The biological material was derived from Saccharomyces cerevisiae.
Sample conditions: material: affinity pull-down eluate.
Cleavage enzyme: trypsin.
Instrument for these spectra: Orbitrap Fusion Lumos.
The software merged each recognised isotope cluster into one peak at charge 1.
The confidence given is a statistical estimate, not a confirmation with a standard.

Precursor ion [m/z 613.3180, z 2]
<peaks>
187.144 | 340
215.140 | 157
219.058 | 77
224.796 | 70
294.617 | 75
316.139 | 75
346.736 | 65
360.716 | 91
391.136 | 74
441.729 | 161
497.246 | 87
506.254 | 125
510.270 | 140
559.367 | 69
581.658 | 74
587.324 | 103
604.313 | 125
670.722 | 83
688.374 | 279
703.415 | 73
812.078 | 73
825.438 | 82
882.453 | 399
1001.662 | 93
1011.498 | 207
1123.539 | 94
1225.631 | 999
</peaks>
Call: TLEGHTNAVQR (prob. 0.99)
PTMs: none
Formula: C50H84N18O18
Monoisotopic mass: 1224.6211 Da
Error: +0.3 ppm
Share of listed intensity explained: 71%
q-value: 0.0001
Source protein: U3 small nucleolar RNA-associated protein 13 (UTP13, Q05946)
Residues: 570-580
Precursor neutral mass: 1224.621 Da
Order taken from the database: T1-L2, N7-R11
Peak annotations: 1225.631 precursor | 882.453 y8 | 187.144 a2 | 688.374 y6 | 1011.498 y9 | 441.729 y8 2+ | 215.140 b2 | 506.254 y9 2+ | 604.313 precursor-H2O 2+ | 587.324 y5 | 497.246 y9-H2O 2+ | 825.438 y7